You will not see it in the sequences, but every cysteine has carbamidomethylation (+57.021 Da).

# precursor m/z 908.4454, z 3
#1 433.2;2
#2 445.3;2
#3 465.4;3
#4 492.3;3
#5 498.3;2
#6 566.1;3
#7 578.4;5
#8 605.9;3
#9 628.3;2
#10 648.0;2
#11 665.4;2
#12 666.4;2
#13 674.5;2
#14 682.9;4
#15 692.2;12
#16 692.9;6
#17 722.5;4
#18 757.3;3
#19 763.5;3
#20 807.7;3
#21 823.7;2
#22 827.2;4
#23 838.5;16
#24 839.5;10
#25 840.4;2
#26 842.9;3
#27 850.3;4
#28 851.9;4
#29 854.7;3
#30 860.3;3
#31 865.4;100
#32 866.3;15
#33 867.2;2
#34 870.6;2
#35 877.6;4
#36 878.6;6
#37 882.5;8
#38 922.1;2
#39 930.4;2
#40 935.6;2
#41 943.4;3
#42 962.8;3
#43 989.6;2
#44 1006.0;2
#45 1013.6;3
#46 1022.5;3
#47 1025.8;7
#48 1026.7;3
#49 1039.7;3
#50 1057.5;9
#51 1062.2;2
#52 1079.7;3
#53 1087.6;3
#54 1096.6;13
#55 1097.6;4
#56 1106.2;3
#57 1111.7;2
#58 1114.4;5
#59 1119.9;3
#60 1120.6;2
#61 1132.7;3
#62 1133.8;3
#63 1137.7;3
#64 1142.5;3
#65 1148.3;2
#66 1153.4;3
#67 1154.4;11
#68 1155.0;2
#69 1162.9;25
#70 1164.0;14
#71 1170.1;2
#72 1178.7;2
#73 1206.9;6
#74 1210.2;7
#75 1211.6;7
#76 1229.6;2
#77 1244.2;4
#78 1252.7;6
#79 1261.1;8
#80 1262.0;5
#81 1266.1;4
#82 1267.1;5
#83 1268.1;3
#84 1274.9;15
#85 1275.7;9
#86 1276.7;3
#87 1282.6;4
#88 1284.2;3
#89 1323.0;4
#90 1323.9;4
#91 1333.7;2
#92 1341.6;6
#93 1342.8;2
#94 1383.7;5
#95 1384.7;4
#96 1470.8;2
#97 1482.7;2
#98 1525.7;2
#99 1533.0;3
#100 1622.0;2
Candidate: EIRPNSTVQWEEVCR[+0.9840]PWVSGHR
Certainty: 0.55
Other candidates: EIRPN[+0.9840]STVQWEEVCRPWVSGHR (0.15)
Localization is not certain.
Neutral mass: 2722.314 Da
Peak assignments under the best match:
692.2,y11^2+
838.5,y7
839.5,y7 isotope
1057.5,y17^2+
1154.4,y19-H2O^2+
1162.9,y19^2+
1211.6,b10
1274.9,b21^2+
1383.7,y11
1384.7,y11 isotope

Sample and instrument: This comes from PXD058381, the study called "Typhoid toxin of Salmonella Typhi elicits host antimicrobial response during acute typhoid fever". Sample species: Homo sapiens. Sample details: material: blood plasma, immunodepleted of 14 abundant proteins. The sample was digested using trypsin. Instrument: LTQ Orbitrap Elite; fragmentation: CID. Low-resolution MS/MS; allow 0.5 m/z on fragment masses.